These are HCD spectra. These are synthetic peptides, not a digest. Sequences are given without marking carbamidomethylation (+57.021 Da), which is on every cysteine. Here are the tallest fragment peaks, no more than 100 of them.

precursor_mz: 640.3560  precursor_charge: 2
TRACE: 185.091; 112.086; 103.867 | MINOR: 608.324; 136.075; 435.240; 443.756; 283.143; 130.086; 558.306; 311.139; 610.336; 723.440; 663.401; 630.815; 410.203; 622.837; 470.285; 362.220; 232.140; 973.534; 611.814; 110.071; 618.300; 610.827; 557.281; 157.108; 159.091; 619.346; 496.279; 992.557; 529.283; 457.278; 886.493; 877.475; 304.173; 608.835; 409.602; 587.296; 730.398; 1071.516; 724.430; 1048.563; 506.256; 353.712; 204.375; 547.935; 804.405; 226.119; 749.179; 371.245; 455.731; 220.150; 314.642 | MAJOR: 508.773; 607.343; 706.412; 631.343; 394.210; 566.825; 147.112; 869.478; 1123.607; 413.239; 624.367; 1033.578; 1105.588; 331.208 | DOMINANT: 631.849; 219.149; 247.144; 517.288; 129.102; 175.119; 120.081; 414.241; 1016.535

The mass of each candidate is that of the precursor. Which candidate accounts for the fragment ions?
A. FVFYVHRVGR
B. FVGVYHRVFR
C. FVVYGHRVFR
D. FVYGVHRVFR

Option A.

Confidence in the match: 0.99
Peak annotations:
110.071,immonium H
112.086,immonium R-NH3
120.081,immonium F
136.075,immonium Y
157.108,y1-H2O
175.119,y1
219.149,a2
232.140,y2
247.144,b2
283.143,int FY-CO
304.173,y5-NH3²⁺
311.139,int FY
331.208,y3
353.712,y6-NH3²⁺
362.220,y6²⁺
394.210,b3
435.240,y7-NH3²⁺
443.756,y7²⁺
470.285,y4-NH3
508.773,y8-NH3²⁺
517.288,y8²⁺
529.283,a4
557.281,b4
558.306,y9-NH3²⁺
566.825,y9²⁺
607.343,y5-NH3
624.367,y5
631.343,p-H2O²⁺
631.849,p-NH3²⁺
706.412,y6-NH3
723.440,y6
869.478,y7-NH3
886.493,y7
1016.535,y8-NH3
1033.578,y8
1048.563,b8
1105.588,b9